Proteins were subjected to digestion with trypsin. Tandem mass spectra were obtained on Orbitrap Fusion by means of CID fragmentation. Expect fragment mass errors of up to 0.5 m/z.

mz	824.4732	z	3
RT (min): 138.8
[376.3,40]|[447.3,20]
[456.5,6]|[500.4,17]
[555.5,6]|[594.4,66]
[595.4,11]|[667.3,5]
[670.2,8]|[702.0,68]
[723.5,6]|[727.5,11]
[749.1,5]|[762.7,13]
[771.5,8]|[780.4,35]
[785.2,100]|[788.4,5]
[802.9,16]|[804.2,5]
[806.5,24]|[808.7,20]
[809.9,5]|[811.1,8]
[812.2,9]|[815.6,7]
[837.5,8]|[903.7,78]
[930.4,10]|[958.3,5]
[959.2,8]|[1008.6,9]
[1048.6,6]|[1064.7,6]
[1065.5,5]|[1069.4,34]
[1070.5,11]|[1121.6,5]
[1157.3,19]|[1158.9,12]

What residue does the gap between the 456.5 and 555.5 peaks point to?
Subtraction gives 99.0, which matches the residue mass of valine (V) (99.1).

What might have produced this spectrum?
(tmt)-LLVGTQIDLRDDPSTIEK(tmt)
Est. probability: 99%
Alternatives: none in contention

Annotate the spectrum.
376.3 = y1, 806.5 = y5, 903.7 = y6, 702.0 = y10²⁺, 930.4 = y14²⁺, 959.2 = y15²⁺, 1008.6 = y16²⁺, 1065.5 = y17²⁺, 456.5 = b2, 555.5 = b3, 1069.4 = b8, 670.2 = b10²⁺, 727.5 = b11²⁺, 785.2 = b12²⁺, 1048.6 = b17²⁺, 788.4 = y5-H2O, 594.4 = b4-H2O, 595.4 = b4-H2O isotope, 1070.5 = b8 isotope

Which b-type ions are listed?
b2, b3, b8, b10, b11, b12 and b17.